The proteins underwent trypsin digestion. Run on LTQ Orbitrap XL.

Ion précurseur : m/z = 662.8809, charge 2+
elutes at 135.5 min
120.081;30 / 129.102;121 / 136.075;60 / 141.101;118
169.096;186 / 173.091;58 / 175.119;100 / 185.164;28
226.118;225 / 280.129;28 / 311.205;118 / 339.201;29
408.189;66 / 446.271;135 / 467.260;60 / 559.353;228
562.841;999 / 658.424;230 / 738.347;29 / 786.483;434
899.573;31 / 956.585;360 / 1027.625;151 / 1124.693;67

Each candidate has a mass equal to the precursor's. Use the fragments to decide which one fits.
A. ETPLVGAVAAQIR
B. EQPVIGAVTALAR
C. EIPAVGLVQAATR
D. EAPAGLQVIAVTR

Chosen: D (EAPAGLQVIAVTR). Matched b and y fragment ions: 1 for A, 1 for B, 1 for C and 9 for D.

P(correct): 0.99
Ion assignments:
- AP-CO internal, 141.101
- AP internal, 169.096
- a2, 173.091
- y1, 175.119
- PAG internal, 226.118
- b3-H2O, 280.129
- PAGL internal, 339.201
- b5-H2O, 408.189
- y4, 446.271
- PAGLQ internal, 467.260
- y5, 559.353
- y11^2, 562.841
- y6, 658.424
- y7, 786.483
- y8, 899.573
- y9, 956.585
- y10, 1027.625